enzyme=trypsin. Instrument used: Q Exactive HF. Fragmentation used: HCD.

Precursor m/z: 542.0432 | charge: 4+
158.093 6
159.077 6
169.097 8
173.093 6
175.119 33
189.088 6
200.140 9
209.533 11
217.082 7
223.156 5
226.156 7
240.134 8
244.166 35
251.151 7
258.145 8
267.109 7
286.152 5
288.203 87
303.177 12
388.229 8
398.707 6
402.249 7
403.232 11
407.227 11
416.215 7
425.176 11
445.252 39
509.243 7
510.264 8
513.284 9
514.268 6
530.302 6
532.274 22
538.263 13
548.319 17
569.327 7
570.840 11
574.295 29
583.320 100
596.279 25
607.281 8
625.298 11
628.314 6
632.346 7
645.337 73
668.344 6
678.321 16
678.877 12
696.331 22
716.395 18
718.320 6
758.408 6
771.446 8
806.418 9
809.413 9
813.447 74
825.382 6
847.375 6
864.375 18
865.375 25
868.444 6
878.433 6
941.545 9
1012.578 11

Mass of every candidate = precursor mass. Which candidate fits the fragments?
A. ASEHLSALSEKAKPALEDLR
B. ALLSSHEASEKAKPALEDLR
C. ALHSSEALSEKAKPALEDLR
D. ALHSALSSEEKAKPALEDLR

A, namely ASEHLSALSEKAKPALEDLR.

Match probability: 0.99
Labelled peaks: 175.119 [y1] | 288.203 [y2] | 403.232 [y3] | 532.274 [y4] | 716.395 [y6] | 813.447 [y7] | 407.227 [y7++] | 941.545 [y8] | 1012.578 [y9] | 570.840 [y10++] | 678.877 [y12++] | 159.077 [b2] | 425.176 [b4] | 538.263 [b5] | 625.298 [b6] | 696.331 [b7] | 809.413 [b8] | 158.093 [y1-NH3] | 607.281 [b6-H2O] | 678.321 [b7-H2O] | 878.433 [b9-H2O] | 668.344 [b13-NH3++] | 510.264 [a5] | 169.097 [int PA] | 200.140 [int KA] | 223.156 [int HL-CO] | 226.156 [int KP] | 240.134 [int EK-H2O] | 251.151 [int HL] | 258.145 [int EK] | 267.109 [int EH] | 416.215 [int SEKA]
Probably co-isolated: TDGKEGEFIAEGGGVR (3+, m/z 541.27): 217.082 [b2] | 388.229 [y4] | 445.252 [y5] | 574.295 [y6] | 864.375 [b8]